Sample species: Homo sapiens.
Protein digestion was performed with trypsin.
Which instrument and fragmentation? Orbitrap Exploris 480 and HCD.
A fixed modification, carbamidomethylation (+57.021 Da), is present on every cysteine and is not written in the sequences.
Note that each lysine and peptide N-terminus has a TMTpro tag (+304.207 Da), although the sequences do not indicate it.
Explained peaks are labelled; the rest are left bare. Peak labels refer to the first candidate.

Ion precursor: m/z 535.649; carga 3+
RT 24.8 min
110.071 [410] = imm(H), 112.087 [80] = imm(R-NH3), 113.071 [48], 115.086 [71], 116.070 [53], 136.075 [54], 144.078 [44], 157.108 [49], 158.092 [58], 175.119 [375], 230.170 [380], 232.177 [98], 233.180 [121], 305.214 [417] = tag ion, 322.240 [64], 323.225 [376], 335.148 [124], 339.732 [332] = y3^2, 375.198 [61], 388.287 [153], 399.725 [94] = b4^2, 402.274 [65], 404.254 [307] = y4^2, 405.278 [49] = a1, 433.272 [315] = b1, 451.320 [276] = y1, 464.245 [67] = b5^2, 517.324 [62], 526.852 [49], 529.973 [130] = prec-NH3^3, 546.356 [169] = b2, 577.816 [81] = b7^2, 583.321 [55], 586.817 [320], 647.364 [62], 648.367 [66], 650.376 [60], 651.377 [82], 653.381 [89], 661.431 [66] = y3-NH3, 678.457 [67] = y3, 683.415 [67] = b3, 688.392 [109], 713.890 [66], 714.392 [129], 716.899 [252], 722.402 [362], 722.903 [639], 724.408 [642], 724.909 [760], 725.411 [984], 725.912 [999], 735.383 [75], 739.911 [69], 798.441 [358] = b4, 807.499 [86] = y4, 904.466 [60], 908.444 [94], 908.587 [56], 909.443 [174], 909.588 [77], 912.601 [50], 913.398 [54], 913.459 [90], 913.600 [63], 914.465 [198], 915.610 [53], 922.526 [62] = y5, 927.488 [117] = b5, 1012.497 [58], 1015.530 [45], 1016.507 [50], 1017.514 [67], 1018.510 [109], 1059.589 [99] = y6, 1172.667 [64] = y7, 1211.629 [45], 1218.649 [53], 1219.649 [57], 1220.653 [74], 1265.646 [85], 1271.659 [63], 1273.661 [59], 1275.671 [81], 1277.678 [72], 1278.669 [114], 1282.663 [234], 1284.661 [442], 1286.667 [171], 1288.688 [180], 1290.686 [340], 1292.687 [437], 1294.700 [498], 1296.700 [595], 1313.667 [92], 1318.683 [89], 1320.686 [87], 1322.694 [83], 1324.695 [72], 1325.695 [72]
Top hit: QLHDEARK 0.99
Formula: C57[13C]14H119N17[15N]4O20 | Theoretical neutral mass: 1603.9291 Da | Species: Homo sapiens